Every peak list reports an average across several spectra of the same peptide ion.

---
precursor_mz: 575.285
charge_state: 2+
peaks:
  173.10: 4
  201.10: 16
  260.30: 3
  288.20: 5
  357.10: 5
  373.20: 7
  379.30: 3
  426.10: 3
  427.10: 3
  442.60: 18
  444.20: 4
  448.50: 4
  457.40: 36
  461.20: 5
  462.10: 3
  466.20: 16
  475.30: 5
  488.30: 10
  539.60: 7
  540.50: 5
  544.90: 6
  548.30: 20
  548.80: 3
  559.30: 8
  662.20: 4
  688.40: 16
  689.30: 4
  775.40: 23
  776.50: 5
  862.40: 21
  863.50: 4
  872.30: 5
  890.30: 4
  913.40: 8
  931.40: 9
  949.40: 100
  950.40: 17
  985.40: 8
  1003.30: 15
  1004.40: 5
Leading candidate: AESSSEADLIK (0.99)
PTMs: none | Calculated mass: 1148.5561 Da | Share of listed intensity explained: 72% | Source protein: Saccharopine dehydrogenase [NADP(+), L-glutamate-forming] (lys9, O59711) | Residues: 290-300
Assigned peaks:
260.30 → y2 +IK
373.20 → y3 +L
488.30 → y4 +D
559.30 → y5 +A
688.40 → y6 +E
775.40 → y7 +S
862.40 → y8 +S
949.40 → y9 +S
475.30 → y9++
201.10 → b2 +AE
288.20 → b3 +S
662.20 → b7
890.30 → b9 +DL
1003.30 → b10 +I
931.40 → y9-H2O
466.20 → y9-H2O++
357.10 → b4-H2O
444.20 → b5-H2O
872.30 → b9-H2O
985.40 → b10-H2O
173.10 → a2
689.30 → y6 iso1
776.50 → y7 iso1
863.50 → y8 iso1
950.40 → y9 iso1
1004.40 → b10 iso1

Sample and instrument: In terms of species, the sample is from Schizosaccharomyces pombe. Tandem mass spectra were obtained by CID. The fragment scans are low resolution (about ±0.5 m/z).